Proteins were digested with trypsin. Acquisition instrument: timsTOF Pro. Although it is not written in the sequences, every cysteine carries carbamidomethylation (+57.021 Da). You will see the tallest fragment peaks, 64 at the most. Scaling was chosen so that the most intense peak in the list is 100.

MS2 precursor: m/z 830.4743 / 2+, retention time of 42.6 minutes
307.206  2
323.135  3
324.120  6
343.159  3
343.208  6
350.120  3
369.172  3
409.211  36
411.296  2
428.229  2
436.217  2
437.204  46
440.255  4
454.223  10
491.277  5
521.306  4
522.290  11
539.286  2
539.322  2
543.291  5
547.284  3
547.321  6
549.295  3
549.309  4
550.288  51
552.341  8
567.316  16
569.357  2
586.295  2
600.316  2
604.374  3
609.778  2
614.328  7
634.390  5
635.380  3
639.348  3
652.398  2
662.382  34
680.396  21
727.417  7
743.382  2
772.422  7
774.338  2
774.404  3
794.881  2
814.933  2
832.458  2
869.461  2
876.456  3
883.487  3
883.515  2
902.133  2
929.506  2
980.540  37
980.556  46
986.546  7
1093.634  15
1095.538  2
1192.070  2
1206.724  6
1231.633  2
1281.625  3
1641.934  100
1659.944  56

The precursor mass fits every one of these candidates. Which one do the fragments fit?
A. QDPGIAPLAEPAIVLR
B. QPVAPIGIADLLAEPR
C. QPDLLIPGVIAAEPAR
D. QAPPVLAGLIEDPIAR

Final answer: C, QPDLLIPGVIAAEPAR.

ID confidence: high, 99%
Fragment ions:
y3 +PAR: 343.208
y5 +AE: 543.291
y6 +A: 614.328
y7 +I: 727.417
y9 +GV: 883.487
y10 +P: 980.556
y11 +I: 1093.634
y11^2+: 547.321
y12 +L: 1206.724
b4: 454.223
b5 +L: 567.316
b6 +I: 680.396
b3-H2O: 323.135
b3-NH3: 324.120
b4-H2O: 436.217
b4-NH3: 437.204
b5-H2O: 549.309
b5-NH3: 550.288
b6-H2O: 662.382
a5: 539.322
parent: 1659.944
PDLLI internal: 552.341